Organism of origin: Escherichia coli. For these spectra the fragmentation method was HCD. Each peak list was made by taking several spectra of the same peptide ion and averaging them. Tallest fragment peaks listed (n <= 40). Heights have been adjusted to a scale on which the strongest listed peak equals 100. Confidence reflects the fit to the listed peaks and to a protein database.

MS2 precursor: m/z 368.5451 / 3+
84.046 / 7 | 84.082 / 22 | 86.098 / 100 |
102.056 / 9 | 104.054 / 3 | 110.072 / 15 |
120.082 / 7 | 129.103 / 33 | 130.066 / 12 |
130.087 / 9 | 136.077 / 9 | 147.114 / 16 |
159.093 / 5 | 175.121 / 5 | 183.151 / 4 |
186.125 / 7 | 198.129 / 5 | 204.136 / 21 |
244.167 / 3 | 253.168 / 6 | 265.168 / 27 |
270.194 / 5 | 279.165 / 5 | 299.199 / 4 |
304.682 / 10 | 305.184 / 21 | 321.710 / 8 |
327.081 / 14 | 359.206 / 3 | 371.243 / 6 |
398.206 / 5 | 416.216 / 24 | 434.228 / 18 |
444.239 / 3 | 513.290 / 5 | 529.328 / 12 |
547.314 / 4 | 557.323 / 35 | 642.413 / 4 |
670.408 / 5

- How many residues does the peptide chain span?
  Residue count: 9.

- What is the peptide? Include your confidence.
  LRTWIETGK
How sure: very strong, 99%

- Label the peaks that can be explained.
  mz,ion
147.114,y1
204.136,y2
305.184,y3
434.228,y4
547.314,y5
270.194,b2
371.243,b3
186.125,b3^2
557.323,b4
279.165,b4^2
670.408,b5
129.103,y1-H2O
130.087,y1-NH3
416.216,y4-H2O
253.168,b2-NH3
529.328,a4
642.413,a5
444.239,internal RTW
84.046,imm E-H2O
84.082,imm K-NH3
86.098,imm L/I
102.056,imm E
159.093,imm W

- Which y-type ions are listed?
  y1, y2, y3, y4 and y5.

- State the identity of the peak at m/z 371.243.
  The peak at m/z 371.243 comes from b3, that is, the first 3 residues (LRT), charge 1+.

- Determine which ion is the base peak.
  The peak at m/z 86.098 comes from imm L/I, that is, the immonium ion of leucine or isoleucine.